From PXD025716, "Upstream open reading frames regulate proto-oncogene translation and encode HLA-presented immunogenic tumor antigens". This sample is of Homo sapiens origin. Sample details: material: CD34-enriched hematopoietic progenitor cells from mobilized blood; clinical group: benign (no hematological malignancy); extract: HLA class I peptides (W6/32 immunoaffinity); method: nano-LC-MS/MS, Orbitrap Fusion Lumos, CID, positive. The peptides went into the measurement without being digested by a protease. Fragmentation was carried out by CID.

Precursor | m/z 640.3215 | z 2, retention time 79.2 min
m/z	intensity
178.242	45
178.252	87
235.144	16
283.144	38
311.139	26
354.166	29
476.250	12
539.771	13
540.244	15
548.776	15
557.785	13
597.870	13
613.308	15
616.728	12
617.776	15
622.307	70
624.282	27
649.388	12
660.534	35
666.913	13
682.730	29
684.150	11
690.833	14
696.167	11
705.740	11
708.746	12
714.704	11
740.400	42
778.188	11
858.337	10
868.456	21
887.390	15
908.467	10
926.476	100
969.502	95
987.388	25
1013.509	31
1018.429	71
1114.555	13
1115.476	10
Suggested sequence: FYTSKLWSTF
Estimated probability: 0.99
Chemical formula: C64H86N12O16 | Intensity explained: 43% | Bonds covered: 6 of 9 | Observed mass: 1278.628 Da | Order not fixed by the main ion series: F1-Y2, S4-L6
Assignments:
178.242	45	unassigned
178.252	87	unassigned
235.144	16	unassigned
283.144	38	a2+
311.139	26	b2+
354.166	29	y3+
476.250	12	y8-H2O++
539.771	13	unassigned
540.244	15	y4+
548.776	15	b9-H2O++
557.785	13	b9++
597.870	13	unassigned
613.308	15	unassigned
616.728	12	unassigned
617.776	15	unassigned
622.307	70	unassigned
624.282	27	unassigned
649.388	12	unassigned
660.534	35	unassigned
666.913	13	unassigned
682.730	29	unassigned
684.150	11	unassigned
690.833	14	unassigned
696.167	11	unassigned
705.740	11	unassigned
708.746	12	unassigned
714.704	11	unassigned
740.400	42	b6+
778.188	11	unassigned
858.337	10	unassigned
868.456	21	y7+
887.390	15	unassigned
908.467	10	b7-H2O+
926.476	100	b7+
969.502	95	y8+
987.388	25	unassigned
1013.509	31	b8+
1018.429	71	unassigned
1114.555	13	b9+
1115.476	10	unassigned